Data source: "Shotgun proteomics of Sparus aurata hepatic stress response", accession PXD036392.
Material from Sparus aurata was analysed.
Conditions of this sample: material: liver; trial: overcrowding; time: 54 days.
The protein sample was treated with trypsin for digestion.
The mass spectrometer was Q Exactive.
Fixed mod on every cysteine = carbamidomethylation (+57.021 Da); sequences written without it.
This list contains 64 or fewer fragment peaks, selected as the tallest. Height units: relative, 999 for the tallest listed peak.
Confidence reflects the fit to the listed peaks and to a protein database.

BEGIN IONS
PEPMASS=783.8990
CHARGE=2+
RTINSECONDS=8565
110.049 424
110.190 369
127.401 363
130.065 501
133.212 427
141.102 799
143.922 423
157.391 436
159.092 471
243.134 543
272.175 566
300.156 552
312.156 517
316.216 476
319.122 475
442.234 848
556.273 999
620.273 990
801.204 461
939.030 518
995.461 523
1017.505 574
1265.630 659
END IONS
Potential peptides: {"ELSMLIFLPNDM(+15.99)K": "about even, 60%"}
Marked peaks:
b(2) 243.134
b(3)-H2O 312.156
b(5)-H2O 556.273
y(5) 620.273